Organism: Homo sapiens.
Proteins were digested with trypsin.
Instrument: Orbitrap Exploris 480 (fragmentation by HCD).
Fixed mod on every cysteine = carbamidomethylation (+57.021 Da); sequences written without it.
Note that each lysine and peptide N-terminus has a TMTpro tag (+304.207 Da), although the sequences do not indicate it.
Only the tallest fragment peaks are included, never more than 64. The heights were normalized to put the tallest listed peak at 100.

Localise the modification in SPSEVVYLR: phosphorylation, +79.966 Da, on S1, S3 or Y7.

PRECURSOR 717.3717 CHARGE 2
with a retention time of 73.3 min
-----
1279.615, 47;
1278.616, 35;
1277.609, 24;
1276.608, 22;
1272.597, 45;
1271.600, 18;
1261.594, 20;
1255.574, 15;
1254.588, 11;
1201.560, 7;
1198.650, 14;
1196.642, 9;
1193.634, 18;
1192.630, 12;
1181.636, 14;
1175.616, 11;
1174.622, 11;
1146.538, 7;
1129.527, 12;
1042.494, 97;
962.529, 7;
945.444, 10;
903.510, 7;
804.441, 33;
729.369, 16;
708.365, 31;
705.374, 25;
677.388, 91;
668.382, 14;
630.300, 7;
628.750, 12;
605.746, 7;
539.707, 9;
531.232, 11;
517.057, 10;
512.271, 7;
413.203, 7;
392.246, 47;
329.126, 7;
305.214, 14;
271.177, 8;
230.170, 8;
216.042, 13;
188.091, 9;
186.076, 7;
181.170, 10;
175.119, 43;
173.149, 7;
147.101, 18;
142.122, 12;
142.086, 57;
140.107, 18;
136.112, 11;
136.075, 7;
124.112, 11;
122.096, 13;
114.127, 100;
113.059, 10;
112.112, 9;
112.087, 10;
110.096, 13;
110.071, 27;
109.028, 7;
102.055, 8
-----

b4 at 705.374, y5 at 729.369 and b5 at 804.441: consistent with Y7, not with S3. Ion(s) b1 at 392.246, b5 at 804.441 and y8 at 1042.494: match for Y7, no match for S1. The site is Y7: SPSEVVY[Phospho]LR.

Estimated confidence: 99%
Explained peaks:
y8 1042.494
b1 392.246
y1 175.119
b5 804.441
p-18^2 708.365
b4 705.374
y5 729.369
cleaved tag 305.214
p-98^2 668.382
immonium Y(ph) 216.042
y3 531.232
immonium R-17 112.087
y7 945.444
y2-17 271.177
immonium E 102.055
b6 903.510
PSEV internal 413.203
y4 630.300
PSEVV internal 512.271
b7 1146.538
immonium Y 136.075